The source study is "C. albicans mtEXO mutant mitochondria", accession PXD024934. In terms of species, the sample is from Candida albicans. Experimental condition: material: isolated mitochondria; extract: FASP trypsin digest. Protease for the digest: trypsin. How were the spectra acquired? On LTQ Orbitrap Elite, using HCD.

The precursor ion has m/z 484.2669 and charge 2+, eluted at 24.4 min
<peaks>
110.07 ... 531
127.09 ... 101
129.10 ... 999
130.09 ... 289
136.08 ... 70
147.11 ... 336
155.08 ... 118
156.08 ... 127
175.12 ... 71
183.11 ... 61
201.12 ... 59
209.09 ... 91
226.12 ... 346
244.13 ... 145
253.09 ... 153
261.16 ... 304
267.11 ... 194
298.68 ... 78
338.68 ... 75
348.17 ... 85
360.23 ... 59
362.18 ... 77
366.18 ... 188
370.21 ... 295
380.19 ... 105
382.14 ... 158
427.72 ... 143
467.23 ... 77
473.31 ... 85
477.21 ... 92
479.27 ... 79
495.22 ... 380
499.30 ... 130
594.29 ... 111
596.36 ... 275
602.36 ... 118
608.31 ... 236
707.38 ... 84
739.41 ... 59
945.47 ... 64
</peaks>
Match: LDHELVNK [very strong]
Modified residues: none | Molecular formula: C42H70N12O14 | Monoisotopic mass: 966.5134 Da | Precursor mass error: +6.0 ppm | Matched intensity: 76% | Bonds covered: 7 of 7 | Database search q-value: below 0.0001 | Protein: Type 2C protein phosphatase (PTC5, Q5A388) | Protein's organism: Candida albicans | Precursor neutral mass: 966.519 Da | Order not shown by the fragments: none
Fragment matches:
ion	m/z
y1	147.11
y2	261.16
y3	360.23
y4	473.31
y5	602.36
y6	739.41
y6++	370.21
y7++	427.72
b3	366.18
b4	495.22
b5	608.31
b6	707.38
y1-H2O	129.10
y1-NH3	130.09
y2-NH3	244.13
b3-H2O	348.17
b4-H2O	477.21
a2	201.12
a4	467.23
internal DH	253.09
internal HE	267.11
internal HEL-H2O	362.18
internal HEL	380.19
internal DHE	382.14
internal HELV	479.27
H immonium	110.07